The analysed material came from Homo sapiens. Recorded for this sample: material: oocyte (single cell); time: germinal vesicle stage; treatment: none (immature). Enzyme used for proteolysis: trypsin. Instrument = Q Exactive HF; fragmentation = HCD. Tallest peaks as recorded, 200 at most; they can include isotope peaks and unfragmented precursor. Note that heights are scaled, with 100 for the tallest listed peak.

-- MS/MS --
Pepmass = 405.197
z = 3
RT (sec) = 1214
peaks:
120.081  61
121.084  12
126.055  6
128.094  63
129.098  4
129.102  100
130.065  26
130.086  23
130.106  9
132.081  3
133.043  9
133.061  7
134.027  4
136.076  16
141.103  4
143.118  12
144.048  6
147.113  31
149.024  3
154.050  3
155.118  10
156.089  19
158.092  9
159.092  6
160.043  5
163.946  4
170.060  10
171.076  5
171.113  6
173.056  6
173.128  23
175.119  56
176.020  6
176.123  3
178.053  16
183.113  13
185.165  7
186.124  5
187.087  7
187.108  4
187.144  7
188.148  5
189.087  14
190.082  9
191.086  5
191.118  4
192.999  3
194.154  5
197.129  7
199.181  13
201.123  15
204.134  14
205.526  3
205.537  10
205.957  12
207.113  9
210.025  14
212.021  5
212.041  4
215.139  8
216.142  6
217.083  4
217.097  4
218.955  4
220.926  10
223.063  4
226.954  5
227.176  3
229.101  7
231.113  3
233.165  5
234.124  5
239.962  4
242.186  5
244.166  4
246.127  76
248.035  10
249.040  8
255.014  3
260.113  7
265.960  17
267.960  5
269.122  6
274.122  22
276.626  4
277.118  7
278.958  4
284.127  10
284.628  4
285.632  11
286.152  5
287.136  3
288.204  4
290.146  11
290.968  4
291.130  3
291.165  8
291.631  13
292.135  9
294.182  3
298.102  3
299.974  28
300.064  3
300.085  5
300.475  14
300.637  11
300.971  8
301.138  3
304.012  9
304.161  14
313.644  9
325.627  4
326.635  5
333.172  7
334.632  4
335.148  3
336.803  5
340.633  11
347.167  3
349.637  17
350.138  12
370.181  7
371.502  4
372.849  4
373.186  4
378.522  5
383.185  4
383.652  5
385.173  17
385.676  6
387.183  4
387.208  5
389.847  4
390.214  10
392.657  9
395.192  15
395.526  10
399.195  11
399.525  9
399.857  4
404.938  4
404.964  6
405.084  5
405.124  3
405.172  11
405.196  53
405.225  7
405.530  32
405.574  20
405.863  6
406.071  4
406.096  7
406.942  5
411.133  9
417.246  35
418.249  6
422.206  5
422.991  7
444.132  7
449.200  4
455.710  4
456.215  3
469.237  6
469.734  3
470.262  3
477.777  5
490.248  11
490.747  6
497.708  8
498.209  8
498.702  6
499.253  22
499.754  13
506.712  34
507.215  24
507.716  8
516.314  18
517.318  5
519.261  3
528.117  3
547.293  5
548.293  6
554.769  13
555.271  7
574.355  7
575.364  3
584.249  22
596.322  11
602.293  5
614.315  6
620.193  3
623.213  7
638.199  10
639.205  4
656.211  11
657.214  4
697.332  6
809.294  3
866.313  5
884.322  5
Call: SESLKDVLER plus a calcium ion in place of two protons (+37.947 Da), site not determined 0.90
Protein's organism: Homo sapiens
What each peak is:
158.092 y1-NH3
175.119 y1
176.123 y1 iso1
189.087 a2
217.083 b2
286.152 y2-H2O
287.136 y2-NH3
304.161 y2
326.635 y5-NH3^2+
333.172 y8^3+
335.148 y5^2+
340.633 b6-H2O^2+
349.637 b6^2+
350.138 b6^2+ iso1
399.195 y6^2+
405.196 precursor^3+
405.530 precursor^3+ iso1
405.863 precursor^3+ iso2
417.246 y3
418.249 y3 iso1
455.710 b8^2+
456.215 b8^2+ iso1
490.248 y8-H2O^2+
490.747 y8-H2O^2+ iso1
499.253 y8^2+
499.754 y8^2+ iso1
516.314 y4
517.318 y4 iso1
554.769 y9-H2O^2+
555.271 y9-H2O^2+ iso1